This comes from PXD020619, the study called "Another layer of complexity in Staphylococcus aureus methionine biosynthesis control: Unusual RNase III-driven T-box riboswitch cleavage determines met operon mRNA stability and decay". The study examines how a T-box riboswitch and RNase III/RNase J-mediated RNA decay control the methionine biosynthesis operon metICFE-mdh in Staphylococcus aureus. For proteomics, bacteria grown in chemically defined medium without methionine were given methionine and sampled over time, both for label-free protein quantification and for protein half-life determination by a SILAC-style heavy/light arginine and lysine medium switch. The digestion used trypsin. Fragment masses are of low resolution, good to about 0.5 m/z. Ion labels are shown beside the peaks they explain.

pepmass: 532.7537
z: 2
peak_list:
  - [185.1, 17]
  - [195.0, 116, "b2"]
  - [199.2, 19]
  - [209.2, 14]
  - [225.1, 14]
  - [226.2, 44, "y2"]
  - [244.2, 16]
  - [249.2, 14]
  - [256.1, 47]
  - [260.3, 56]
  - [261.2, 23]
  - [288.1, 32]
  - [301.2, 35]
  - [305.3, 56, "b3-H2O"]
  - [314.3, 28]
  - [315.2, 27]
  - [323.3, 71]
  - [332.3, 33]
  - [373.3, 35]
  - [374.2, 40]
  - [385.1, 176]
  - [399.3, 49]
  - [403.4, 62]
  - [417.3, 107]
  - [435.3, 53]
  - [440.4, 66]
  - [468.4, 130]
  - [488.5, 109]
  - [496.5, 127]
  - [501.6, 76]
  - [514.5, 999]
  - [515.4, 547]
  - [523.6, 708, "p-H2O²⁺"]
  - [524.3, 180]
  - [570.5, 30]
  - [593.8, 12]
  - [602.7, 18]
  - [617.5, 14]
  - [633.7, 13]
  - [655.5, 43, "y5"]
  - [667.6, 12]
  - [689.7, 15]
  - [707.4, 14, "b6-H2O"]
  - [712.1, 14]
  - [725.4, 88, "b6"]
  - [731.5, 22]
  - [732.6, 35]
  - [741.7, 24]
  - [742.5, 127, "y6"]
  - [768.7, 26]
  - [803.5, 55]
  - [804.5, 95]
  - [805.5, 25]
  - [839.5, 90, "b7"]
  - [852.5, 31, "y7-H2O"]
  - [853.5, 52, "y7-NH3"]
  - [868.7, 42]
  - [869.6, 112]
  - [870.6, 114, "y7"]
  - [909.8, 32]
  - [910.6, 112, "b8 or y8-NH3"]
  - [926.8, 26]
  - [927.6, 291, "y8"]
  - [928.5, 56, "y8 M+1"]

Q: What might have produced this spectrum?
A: HGQSEWNAK(+8.01), 99%

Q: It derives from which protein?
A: 2,3-bisphosphoglycerate-dependent phosphoglycerate mutase (gpmA, A6QJQ5), residues 9 to 17.

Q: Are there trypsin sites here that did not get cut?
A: No, none.

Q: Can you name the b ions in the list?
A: b2, b6 and b7.